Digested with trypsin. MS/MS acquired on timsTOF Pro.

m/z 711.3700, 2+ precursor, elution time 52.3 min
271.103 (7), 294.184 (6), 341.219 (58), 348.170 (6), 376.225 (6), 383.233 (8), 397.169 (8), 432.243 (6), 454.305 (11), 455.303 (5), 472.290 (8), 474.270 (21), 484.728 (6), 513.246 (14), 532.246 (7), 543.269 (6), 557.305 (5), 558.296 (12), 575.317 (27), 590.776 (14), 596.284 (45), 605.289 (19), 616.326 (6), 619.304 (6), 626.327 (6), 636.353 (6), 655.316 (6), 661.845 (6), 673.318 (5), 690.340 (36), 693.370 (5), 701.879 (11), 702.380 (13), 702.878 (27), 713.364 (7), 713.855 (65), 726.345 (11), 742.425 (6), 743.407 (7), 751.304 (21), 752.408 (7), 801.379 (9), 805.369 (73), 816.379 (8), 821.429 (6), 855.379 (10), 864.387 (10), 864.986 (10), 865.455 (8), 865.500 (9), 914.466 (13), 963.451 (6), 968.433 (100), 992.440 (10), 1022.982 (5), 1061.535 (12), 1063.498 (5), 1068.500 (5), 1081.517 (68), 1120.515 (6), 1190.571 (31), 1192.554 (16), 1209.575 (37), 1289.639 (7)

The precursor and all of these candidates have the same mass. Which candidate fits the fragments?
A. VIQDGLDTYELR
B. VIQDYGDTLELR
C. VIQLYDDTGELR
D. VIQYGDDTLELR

VIQLYDDTGELR, option C. Ion types: b and y; matched: 5 for A, 6 for B, 12 for C and 5 for D.

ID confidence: 99%
What each peak is: 474.27 y4; 575.32 y5; 690.34 y6; 805.37 y7; 968.43 y8; 484.73 y8++; 1081.52 y9; 1209.58 y10; 605.29 y10++; 661.85 y11++; 341.22 b3; 454.31 b4; 557.31 y5-H2O; 558.30 y5-NH3; 673.32 y6-NH3; 1063.50 y9-H2O; 1192.55 y10-NH3; 596.28 y10-H2O++